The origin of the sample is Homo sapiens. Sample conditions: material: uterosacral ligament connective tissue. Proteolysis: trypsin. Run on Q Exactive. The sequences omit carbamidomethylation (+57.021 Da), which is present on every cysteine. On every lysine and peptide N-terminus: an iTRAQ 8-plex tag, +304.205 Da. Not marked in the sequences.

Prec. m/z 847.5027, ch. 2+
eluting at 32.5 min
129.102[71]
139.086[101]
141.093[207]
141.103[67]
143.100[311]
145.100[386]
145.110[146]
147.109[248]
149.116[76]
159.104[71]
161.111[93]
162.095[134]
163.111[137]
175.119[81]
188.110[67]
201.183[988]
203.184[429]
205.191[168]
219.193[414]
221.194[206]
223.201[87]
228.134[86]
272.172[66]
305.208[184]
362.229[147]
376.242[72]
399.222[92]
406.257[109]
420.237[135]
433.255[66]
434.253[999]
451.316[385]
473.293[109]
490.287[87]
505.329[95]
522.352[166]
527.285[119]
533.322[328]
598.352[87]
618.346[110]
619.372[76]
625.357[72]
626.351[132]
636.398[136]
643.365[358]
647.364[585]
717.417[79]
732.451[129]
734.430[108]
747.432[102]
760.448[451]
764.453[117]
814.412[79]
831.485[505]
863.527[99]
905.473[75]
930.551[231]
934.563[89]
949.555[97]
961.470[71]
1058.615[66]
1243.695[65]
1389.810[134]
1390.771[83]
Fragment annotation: a1 at 406.257, b1 at 434.253, y1 at 451.316, a2 at 505.329, y2 at 522.352, b2 at 533.322, a3 at 619.372, y3 at 636.398, b3 at 647.364, a4 at 732.451, y4-NH3 at 747.432, b4 at 760.448, y4 at 764.453, b5 at 831.485, y5 at 863.527, b6 at 930.551, y6 at 934.563, b7 at 1058.615, b9 at 1243.695
Proposed peptides: {"EVNLAVQNAK": "confident, 99%"}
Chemical formula: C60[13C]14H128N20[15N]2O22
Error: -4.5 ppm
Explained intensity: 40%
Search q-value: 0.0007
Protein's organism: Homo sapiens
Neutral mass: 1692.991 Da
Stretches of unproven order: none